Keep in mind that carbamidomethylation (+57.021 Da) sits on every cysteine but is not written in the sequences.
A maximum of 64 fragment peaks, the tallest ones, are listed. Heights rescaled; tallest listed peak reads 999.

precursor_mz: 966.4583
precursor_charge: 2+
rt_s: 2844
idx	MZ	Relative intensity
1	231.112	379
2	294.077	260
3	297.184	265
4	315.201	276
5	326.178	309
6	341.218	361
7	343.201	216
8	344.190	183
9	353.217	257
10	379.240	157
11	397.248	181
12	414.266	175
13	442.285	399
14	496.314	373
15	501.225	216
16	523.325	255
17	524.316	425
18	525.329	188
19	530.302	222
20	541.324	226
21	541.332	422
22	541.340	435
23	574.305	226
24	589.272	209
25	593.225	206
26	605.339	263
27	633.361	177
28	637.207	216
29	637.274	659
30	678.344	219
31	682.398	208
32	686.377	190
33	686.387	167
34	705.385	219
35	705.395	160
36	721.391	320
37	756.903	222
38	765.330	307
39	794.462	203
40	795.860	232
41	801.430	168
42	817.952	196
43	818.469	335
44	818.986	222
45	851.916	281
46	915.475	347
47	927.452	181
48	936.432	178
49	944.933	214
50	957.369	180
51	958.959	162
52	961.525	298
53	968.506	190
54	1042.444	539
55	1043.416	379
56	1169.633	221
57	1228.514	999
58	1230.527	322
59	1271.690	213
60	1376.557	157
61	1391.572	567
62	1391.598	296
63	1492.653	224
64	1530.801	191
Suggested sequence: AASIVVYWNYQNSTCR
Probability correct: 0.90
Lower-ranked matches: none close
Calculated monoisotopic mass: 1930.8996 Da
Precursor error: +1.3 ppm
Matched intensity: 27%
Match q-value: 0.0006
From protein: Protease 1 (P15636)
Neutral mass: 1930.902 Da
Termini: one end was not made by the enzyme
Order not shown by the fragments: A1-S3, N9-Y10, N12-R16
Ion assignments: a4 (315.201), b4 (343.201), b6-H2O (523.325), b6 (541.332), y5 (637.274), b7-H2O (686.387), y6 (765.330), y13 2+ (851.916), y8 (1042.444), y9 (1228.514), y10 (1391.572)

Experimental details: Species of origin: Candidatus Lokiarchaeum ossiferum. Conditions of this sample: material: formaldehyde-crosslinked cell lysate; treatment: anti-Lokiactin antibody pull-down; extract: immunoprecipitation, on-bead digest. Cleaved with trypsin. The mass spectrometer used for acquisition was timsTOF HT.